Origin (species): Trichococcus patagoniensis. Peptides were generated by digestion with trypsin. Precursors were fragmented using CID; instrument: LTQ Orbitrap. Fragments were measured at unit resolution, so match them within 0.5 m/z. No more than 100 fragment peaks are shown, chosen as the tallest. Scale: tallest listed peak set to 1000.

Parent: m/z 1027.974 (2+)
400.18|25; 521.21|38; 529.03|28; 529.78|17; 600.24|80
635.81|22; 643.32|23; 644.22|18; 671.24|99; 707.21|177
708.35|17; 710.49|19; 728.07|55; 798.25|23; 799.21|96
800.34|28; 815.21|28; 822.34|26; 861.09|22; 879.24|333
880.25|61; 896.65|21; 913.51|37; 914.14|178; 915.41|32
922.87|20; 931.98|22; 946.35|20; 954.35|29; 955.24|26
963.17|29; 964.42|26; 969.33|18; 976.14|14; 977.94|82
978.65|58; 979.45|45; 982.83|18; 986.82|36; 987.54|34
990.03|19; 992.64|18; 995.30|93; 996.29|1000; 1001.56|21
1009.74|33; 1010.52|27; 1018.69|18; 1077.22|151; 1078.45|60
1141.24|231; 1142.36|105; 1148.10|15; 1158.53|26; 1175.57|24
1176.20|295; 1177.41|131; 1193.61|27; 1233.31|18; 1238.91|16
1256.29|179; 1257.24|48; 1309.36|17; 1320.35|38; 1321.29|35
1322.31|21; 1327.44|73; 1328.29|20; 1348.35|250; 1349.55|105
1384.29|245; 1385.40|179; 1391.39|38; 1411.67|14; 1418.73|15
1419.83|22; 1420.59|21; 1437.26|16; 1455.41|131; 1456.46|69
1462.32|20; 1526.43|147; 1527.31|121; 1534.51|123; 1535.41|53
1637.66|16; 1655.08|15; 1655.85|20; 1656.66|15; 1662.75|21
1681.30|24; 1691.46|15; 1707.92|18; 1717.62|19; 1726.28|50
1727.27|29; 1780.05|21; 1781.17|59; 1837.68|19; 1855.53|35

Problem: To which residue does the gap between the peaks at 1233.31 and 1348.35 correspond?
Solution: The distance between the peaks is 115.04, which fits the residue mass of aspartate (D), 115.03.

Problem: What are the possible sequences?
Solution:
* AKEAEAAGADYVGDADM(+15.99)VQK	0.99

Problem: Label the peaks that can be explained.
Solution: [(400.18, "b(4)"), (521.21, "y(4)"), (529.03, "b(5)"), (600.24, "b(6)"), (671.24, "b(7)"), (707.21, "y(6)"), (708.35, "y(6) isotope"), (799.21, "b(9)"), (800.34, "b(9) isotope"), (861.09, "y(8)-H2O"), (879.24, "y(8)"), (880.25, "y(8) isotope"), (914.14, "b(10)"), (1077.22, "b(11)"), (1141.24, "y(10)"), (1142.36, "y(10) isotope"), (1176.20, "b(12)"), (1233.31, "b(13)"), (1256.29, "y(11)"), (1257.24, "y(11) isotope"), (1320.35, "a(14)"), (1327.44, "y(12)"), (1328.29, "y(12) isotope"), (1348.35, "b(14)"), (1384.29, "y(13)"), (1385.40, "y(13) isotope"), (1391.39, "a(15)"), (1455.41, "y(14)"), (1456.46, "y(14) isotope"), (1526.43, "y(15)"), (1527.31, "y(15) isotope"), (1534.51, "b(16)"), (1535.41, "b(16) isotope"), (1681.30, "b(17)"), (1855.53, "y(18)")]

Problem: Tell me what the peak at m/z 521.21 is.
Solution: Ion y(4) is the peak at m/z 521.21: the last 4 residues (MVQK), charge 1+.

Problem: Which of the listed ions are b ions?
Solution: b4, b5, b6, b7, b9, b10, b11, b12, b13, b14, b16 and b17.

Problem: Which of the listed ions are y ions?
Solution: y4, y6, y8, y10, y11, y12, y13, y14, y15 and y18.

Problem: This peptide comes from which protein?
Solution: Large ribosomal subunit protein uL1 (rplA, A0A2T5IJB3), residues 84 to 103.